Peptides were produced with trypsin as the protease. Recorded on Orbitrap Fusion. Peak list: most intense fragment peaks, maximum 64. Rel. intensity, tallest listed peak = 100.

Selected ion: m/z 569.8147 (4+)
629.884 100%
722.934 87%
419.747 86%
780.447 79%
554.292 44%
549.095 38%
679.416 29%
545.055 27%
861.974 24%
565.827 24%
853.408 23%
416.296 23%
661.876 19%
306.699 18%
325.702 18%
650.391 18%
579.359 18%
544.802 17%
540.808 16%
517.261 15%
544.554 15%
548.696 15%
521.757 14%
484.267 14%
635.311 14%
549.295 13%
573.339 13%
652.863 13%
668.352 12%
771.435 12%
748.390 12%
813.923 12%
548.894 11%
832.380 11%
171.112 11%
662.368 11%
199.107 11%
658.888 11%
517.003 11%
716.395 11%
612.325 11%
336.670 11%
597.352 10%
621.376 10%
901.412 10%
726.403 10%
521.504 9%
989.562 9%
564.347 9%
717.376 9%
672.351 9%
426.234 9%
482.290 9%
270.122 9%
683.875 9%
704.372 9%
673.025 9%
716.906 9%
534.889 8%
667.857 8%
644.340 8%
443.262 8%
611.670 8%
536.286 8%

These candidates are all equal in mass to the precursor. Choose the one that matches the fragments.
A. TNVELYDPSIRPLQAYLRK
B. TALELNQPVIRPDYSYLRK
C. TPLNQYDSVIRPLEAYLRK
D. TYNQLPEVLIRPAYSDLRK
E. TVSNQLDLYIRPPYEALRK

Pick C, TPLNQYDSVIRPLEAYLRK.

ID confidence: 99%
Matched peaks: y3 416.296 | y4 579.359 | y5 650.391 | y5 2+ 325.702 | y9 2+ 573.339 | y10 2+ 629.884 | y11 2+ 679.416 | y12 2+ 722.934 | y12 3+ 482.290 | y13 2+ 780.447 | y14 2+ 861.974 | y18 4+ 544.554 | b2 199.107 | b4 426.234 | b5 554.292 | b7 832.380 | b11 2+ 644.340 | b14 2+ 813.923 | y13-H2O 2+ 771.435 | b5-H2O 536.286 | a2 171.112 | y18 4+ M+1 544.802 | y18 4+ M+2 545.055